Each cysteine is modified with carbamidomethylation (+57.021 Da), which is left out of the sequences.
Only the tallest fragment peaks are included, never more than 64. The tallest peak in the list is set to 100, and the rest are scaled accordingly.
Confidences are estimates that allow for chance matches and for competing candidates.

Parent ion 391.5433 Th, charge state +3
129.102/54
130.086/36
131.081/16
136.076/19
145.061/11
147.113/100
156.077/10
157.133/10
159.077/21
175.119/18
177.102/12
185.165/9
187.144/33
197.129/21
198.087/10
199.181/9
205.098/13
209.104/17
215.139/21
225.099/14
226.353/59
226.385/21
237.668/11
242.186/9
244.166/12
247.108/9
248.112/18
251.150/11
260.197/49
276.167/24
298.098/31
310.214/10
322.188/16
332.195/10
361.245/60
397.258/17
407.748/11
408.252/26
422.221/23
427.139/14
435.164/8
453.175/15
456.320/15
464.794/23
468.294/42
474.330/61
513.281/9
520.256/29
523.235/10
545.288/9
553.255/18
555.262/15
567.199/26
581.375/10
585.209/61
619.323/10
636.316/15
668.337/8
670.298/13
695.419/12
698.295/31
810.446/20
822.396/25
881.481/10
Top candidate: FGSADNIAHLK - good, 90%
Elemental formula: C52H81N15O16
Theoretical neutral mass: 1171.5986 Da
Precursor error: +8.1 ppm
Bonds covered: 10 of 10
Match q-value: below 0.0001
Neutral mass: 1171.608 Da
Residues the ladder does not order: none
Annotated peaks: y1-H2O 129.102; y1-NH3 130.086; y1 147.113; a2 177.102; b2 205.098; y2-H2O 242.186; y2 260.197; internal IAH 322.188; y3 397.258; y4 468.294; y10++ 513.281; y5 581.375; y6 695.419; y7 810.446; y8 881.481
Apparently also in the isolation window: CHETGLLTIK (3+, m/z 391.21): b2 298.098; y3 361.245; b3 427.139; y4 474.330; b5 585.209; b6 698.295

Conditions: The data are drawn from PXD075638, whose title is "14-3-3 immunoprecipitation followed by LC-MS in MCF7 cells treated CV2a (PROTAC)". Organism(s): Homo sapiens. Pan-14-3-3 antibody immunoprecipitation from 1 mg lysate on protein A/G magnetic beads, on-bead trypsin digestion, C18 desalting; nanoLC C18 50 cm, 68 min gradient, Orbitrap Exploris 480, DDA HCD positive mode. Protease used: trypsin. Mass spectrometer: Orbitrap Exploris 480. Fragmentation method: HCD.